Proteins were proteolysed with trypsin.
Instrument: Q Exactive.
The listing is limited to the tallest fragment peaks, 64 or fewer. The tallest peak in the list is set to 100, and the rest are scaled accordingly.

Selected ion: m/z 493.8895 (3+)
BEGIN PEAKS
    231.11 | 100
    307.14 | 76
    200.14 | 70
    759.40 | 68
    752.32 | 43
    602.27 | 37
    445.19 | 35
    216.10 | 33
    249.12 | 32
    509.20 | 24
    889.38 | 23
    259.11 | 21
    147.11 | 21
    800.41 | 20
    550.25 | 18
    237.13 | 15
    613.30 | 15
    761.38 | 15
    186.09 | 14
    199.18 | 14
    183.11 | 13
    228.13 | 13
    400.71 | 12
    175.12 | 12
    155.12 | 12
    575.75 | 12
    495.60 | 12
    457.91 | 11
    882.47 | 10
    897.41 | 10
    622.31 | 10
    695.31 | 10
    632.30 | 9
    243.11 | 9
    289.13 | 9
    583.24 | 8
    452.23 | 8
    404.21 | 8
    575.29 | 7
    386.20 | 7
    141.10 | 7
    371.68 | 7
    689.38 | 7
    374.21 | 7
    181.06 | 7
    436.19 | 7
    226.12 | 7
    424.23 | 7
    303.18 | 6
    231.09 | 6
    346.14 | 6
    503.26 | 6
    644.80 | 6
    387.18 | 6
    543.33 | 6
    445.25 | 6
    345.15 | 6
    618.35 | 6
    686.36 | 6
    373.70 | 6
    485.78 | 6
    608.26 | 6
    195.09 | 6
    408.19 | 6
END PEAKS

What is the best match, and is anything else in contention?
- EFSQVHGSVSDC[Carbamidomethyl]K | 0.99

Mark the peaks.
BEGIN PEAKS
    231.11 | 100 n/a
    307.14 | 76 y(2)
    200.14 | 70 n/a
    759.40 | 68 n/a
    752.32 | 43 y(7)
    602.27 | 37 y(11)++
    445.19 | 35 y(8)++
    216.10 | 33 n/a
    249.12 | 32 a(2)
    509.20 | 24 y(4)
    889.38 | 23 y(8)
    259.11 | 21 b(2)-H2O
    147.11 | 21 y(1)
    800.41 | 20 n/a
    550.25 | 18 y(10)-NH3++
    237.13 | 15 n/a
    613.30 | 15 n/a
    761.38 | 15 n/a
    186.09 | 14 n/a
    199.18 | 14 n/a
    183.11 | 13 n/a
    228.13 | 13 n/a
    400.71 | 12 n/a
    175.12 | 12 n/a
    155.12 | 12 n/a
    575.75 | 12 n/a
    495.60 | 12 n/a
    457.91 | 11 n/a
    882.47 | 10 n/a
    897.41 | 10 n/a
    622.31 | 10 n/a
    695.31 | 10 y(6)
    632.30 | 9 n/a
    243.11 | 9 n/a
    289.13 | 9 y(2)-H2O
    583.24 | 8 n/a
    452.23 | 8 internal SQVH
    404.21 | 8 n/a
    575.29 | 7 n/a
    386.20 | 7 n/a
    141.10 | 7 n/a
    371.68 | 7 n/a
    689.38 | 7 n/a
    374.21 | 7 n/a
    181.06 | 7 n/a
    436.19 | 7 y(8)-H2O++
    226.12 | 7 n/a
    424.23 | 7 n/a
    303.18 | 6 n/a
    231.09 | 6 n/a
    346.14 | 6 b(3)-H2O
    503.26 | 6 n/a
    644.80 | 6 n/a
    387.18 | 6 n/a
    543.33 | 6 n/a
    445.25 | 6 n/a
    345.15 | 6 n/a
    618.35 | 6 n/a
    686.36 | 6 n/a
    373.70 | 6 n/a
    485.78 | 6 n/a
    608.26 | 6 n/a
    195.09 | 6 n/a
    408.19 | 6 n/a
END PEAKS

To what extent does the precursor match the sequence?
+0.5 ppm, based on a calculated m/z of 493.8893.

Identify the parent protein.
Kinesin-like protein KIF1B (KIF1B, O60333), residues 1596 to 1608.

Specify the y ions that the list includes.
y1, y2, y4, y6, y7, y8 and y11.

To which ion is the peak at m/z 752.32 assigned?
The m/z 752.32 peak is y(7), meaning the last 7 residues (GSVSDCK), charge 1+.